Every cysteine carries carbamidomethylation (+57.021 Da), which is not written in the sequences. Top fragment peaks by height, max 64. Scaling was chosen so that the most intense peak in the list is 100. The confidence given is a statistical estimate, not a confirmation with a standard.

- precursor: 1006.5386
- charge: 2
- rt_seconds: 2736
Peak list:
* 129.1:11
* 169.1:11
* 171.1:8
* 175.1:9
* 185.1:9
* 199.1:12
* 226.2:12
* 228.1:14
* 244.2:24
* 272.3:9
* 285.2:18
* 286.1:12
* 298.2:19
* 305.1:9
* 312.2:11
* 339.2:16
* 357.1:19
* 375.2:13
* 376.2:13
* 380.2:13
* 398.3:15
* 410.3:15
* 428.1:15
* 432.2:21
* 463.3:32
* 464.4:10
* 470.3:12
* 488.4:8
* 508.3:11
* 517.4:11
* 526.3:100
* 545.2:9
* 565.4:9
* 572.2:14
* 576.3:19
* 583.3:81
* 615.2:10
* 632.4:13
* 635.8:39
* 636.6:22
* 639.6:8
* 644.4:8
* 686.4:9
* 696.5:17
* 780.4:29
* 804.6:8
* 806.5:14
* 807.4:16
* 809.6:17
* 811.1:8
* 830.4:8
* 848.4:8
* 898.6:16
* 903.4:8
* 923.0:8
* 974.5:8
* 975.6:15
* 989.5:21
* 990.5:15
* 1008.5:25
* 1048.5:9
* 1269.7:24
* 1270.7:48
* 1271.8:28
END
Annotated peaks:
129.1: y1-H2O
175.1: a2
185.1: b2-H2O
226.2: y2-H2O
244.2: y2
357.1: b4-H2O
375.2: b4
428.1: b5-H2O
470.3: y4
635.8: y13++
806.5: y8
974.5: y10
1269.7: y13
Sequence: TTTAAPVTPPTPAPAPAPEPK 90%
Mods: none | Calculated mass: 2011.0626 Da | Intensity explained: 19% | Backbone bonds with an ion: 6 of 20 | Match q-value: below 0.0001 | Organism: Mycolicibacterium smegmatis | Measured neutral mass: 2011.063 Da | Residues the ladder does not order: T1-A4, A5-T8, P9-T11, P12-A13, P14-A17, P18-E19, P20-K21

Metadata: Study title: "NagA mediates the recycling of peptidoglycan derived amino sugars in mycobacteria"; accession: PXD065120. Source organism: Mycolicibacterium smegmatis. Conditions of this sample: material: whole cells; medium: Middlebrook 7H9; time: mid-exponential phase (OD600 0.8); genotype: wild type. Proteins were subjected to digestion with trypsin. Instrument of acquisition: Orbitrap Fusion. The fragment scans are low resolution (about ±0.5 m/z).